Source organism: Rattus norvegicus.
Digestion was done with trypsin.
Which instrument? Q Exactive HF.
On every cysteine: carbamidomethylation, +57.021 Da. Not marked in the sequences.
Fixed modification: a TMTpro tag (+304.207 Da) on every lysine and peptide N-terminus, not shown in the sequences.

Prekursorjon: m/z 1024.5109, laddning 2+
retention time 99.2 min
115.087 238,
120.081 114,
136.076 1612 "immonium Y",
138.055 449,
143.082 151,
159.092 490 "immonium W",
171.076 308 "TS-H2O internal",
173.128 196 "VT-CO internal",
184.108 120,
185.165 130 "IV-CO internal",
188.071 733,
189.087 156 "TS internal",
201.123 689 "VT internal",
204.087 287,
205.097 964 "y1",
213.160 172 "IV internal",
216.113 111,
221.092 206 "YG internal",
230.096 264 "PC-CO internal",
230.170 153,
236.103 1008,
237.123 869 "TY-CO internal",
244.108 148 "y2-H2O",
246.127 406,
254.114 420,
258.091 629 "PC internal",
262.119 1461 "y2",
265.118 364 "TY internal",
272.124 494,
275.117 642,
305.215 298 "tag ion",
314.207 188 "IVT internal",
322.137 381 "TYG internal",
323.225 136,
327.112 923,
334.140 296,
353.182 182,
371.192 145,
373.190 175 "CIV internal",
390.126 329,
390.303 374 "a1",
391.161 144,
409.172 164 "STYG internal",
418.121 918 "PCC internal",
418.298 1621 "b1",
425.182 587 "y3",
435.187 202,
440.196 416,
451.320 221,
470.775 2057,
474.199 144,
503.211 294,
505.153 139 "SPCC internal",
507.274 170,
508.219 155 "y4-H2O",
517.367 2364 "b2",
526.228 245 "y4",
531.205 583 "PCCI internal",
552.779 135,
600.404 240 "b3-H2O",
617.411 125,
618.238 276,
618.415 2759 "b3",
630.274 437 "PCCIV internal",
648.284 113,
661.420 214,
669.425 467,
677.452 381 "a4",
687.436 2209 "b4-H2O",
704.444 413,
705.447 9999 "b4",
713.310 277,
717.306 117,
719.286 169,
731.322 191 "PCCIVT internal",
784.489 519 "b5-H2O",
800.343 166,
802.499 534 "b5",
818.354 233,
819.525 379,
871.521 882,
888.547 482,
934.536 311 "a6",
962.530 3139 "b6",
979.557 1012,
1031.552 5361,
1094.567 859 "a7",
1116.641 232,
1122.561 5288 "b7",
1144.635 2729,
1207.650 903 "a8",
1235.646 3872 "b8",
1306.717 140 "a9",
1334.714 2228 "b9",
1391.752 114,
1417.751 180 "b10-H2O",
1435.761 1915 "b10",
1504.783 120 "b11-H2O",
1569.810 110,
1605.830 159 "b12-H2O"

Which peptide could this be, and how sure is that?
{"LVTSPCCIVTSTYGW": "confident"}